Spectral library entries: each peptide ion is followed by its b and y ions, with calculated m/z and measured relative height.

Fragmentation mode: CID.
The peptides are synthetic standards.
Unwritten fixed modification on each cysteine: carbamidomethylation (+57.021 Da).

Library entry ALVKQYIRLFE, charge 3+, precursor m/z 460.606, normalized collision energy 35
148.060 8 y1
185.128 8 b2
295.129 4 y2
408.753 12 b7(2+)
412.292 8 b4
420.734 4 y6(2+)
486.803 8 b8(2+)
540.350 8 b5
543.345 21 b9(2+)
548.811 8 y8(2+)
564.314 21 y4
598.345 67 y9(2+)
616.879 100 b10(2+)
703.414 8 b6

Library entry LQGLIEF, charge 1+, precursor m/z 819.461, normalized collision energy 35
242.150 3 b2
295.129 8 y2
299.171 17 b3
408.213 7 y3
412.255 40 b4
521.297 6 y4
525.340 63 b5
578.318 15 y5
654.382 100 b6
706.377 7 y6

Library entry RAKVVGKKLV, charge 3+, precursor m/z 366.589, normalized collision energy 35
118.086 12 y1
228.146 53 b2
231.170 10 y2
272.694 17 y5(2+)
277.692 32 b5(2+)
306.203 2 b6(2+)
322.229 93 y6(2+)
356.240 63 b3
359.265 7 y3
370.250 19 b7(2+)
371.763 3 y7(2+)
434.298 56 b8(2+)
435.810 3 y8(2+)
455.309 47 b4
487.360 8 y4
490.840 100 b9(2+)
544.382 95 y5
554.377 10 b5
611.399 3 b6
643.450 31 y6
739.494 15 b7
742.519 3 y7

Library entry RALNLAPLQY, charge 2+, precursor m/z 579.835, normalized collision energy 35
182.081 2 y1
310.140 5 y2
320.200 1 b6(2+)
368.727 5 b7(2+)
425.269 4 b8(2+)
455.272 1 b4
489.298 38 b9(2+)
520.277 61 y4
568.357 9 b5
591.314 6 y5
639.394 100 b6
849.531 10 b8
977.589 6 b9

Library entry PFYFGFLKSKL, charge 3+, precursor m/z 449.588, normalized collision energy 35
238.166 1 y4(2+)
245.128 20 b2
260.197 2 y2
294.708 5 y5(2+)
347.229 7 y3
368.242 5 y6(2+)
396.753 7 y7(2+)
408.192 6 b3
470.287 14 y8(2+)
475.324 15 y4
544.284 6 b9(2+)
551.818 100 y9(2+)
555.260 3 b4
588.408 12 y5
608.332 21 b10(2+)
612.282 8 b5
625.353 51 y10(2+)
735.476 3 y6
759.350 10 b6
792.498 19 y7
872.434 2 b7
939.566 8 y8
1000.529 1 b8

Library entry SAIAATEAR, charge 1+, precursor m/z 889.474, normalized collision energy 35
343.198 45 b4
375.199 39 y3
414.235 96 b5
476.246 30 y4
515.282 71 b6
547.283 91 y5
618.321 100 y6
644.325 62 b7
715.362 93 b8
731.405 61 y7
802.442 43 y8

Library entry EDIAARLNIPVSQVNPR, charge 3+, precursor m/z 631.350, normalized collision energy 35
245.077 1 b2
272.172 5 y2
350.690 4 y6(2+)
358.161 5 b3
386.215 13 y3
429.198 1 b4
442.235 6 b8(2+)
448.751 100 y8(2+)
485.283 22 y4
498.777 17 b9(2+)
505.293 5 y9(2+)
547.304 5 b10(2+)
596.838 9 b11(2+)
613.342 9 y5
618.857 4 y11(2+)
640.354 1 b12(2+)
656.336 1 b6
696.907 6 y12(2+)
700.374 25 y6
704.383 7 b13(2+)
732.426 8 y13(2+)
753.917 6 b14(2+)
767.944 18 y14(2+)
769.420 3 b7
799.442 7 y7
810.939 6 b15(2+)
824.486 8 y15(2+)
883.463 7 b8
896.495 51 y8
996.547 29 b9

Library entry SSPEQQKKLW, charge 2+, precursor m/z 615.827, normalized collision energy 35
205.097 4 y1
318.181 9 y2
415.748 1 y6(2+)
446.276 5 y3
457.241 2 b8(2+)
513.783 33 b9(2+)
529.225 100 b5
572.311 3 y9(2+)
574.371 3 y4
657.284 1 b6
702.430 2 y5
785.379 2 b7
830.488 4 y6
913.474 10 b8
959.531 1 y7
1026.558 3 b9
1056.584 3 y8

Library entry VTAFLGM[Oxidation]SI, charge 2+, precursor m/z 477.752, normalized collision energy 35
201.123 9 b2
219.134 16 y2
272.160 2 b3
366.169 9 y3
419.229 41 b4
423.191 100 y4
532.313 96 b5
536.275 55 y5
589.334 9 b6
683.343 11 y6
736.370 24 b7
754.380 4 y7
823.402 21 b8

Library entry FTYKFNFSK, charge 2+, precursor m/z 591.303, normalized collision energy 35
234.145 11 y2
249.123 18 b2
381.213 7 y3
385.713 4 y6(2+)
467.245 86 y7(2+)
495.256 21 y4
517.769 64 y8(2+)
540.282 7 b4
642.325 100 y5
687.350 7 b5
770.420 57 y6
801.393 11 b6
933.483 89 y7
948.461 21 b7
1034.531 7 y8
1035.493 21 b8